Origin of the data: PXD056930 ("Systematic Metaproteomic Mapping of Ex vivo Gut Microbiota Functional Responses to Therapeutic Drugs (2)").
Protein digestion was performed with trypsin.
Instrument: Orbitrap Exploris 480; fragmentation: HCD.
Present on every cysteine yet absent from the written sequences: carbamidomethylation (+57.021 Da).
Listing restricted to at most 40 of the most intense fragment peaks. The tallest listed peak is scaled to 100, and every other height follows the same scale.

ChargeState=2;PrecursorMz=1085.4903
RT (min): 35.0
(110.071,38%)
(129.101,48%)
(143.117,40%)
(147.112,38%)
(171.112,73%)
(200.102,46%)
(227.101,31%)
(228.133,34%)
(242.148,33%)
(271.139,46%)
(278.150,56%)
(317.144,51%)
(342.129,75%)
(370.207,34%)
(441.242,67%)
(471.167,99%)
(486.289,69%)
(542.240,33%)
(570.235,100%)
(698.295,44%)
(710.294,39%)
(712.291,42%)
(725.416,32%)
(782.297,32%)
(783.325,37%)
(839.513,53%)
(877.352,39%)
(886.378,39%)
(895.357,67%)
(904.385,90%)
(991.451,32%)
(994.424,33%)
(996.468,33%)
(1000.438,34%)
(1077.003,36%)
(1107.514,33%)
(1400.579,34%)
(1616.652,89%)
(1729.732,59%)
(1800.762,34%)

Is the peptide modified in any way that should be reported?
No, there is none to report.

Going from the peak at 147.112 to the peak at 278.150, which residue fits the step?
It works out to 131.038, which fits methionine (M) (residue mass 131.040).

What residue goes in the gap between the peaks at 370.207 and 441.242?
The observed gap, 71.035, agrees with the residue mass of alanine (A), 71.037.

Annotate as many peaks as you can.
* 147.112 = y1 +K
* 278.150 = y2 +M
* 712.291 = y6
* 783.325 = y7 +A
* 1400.579 = y12
* 1616.652 = y14 +TD
* 1729.732 = y15 +I
* 1800.762 = y16 +A
* 1000.438 = y18(2+) +AQ
* 171.112 = b2 +AV
* 242.148 = b3 +A
* 370.207 = b4 +Q
* 441.242 = b5 +A
* 129.101 = y1-H2O
* 143.117 = a2
* 271.139 = internal AQA

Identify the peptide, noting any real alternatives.
AVAQAITDEACKEAGFDDMK (99%)

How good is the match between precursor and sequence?
Calculation gives m/z 1085.4932, hence an error of -2.7 ppm.